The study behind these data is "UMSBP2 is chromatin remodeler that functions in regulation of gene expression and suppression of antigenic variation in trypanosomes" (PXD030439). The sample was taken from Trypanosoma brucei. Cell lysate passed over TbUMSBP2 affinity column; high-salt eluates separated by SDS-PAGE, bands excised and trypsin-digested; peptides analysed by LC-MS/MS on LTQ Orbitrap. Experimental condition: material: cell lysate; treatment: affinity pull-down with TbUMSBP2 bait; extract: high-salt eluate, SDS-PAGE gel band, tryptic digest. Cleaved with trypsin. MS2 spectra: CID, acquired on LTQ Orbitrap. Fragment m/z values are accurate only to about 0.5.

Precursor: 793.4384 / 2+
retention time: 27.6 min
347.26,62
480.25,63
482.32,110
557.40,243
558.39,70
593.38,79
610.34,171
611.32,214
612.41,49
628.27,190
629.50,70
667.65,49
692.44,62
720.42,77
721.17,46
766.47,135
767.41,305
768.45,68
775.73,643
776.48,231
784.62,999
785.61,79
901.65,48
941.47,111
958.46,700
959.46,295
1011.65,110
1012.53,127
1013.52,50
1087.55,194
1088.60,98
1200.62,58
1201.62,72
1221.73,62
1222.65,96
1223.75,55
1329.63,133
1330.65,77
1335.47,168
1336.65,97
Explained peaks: 347.26 y3 +LSK, 557.40 y5 +PI, 958.46 y9, 1087.55 y10 +E, 1200.62 y11 +L, 1329.63 y12 +E, 482.32 b4-NH3, 766.47 b7-H2O, 767.41 b7-NH3, 1012.53 b9-NH3, 1221.73 b11-H2O, 1222.65 b11-NH3, 610.34 y6-H2O or b5-H2O, 611.32 b5-NH3 or y6-NH3, 628.27 b5 or y6, 941.47 y9-NH3 or b8-NH3, 784.62 parent-H2O(2+), 558.39 y5+i, 768.45 b7-NH3+i, 959.46 y9+i, 1013.52 b9-NH3+i, 1088.60 y10+i, 1223.75 b11-NH3+i, 1330.65 y12+i
Hits:
1) QKELEGVC(pam)APILSK | fair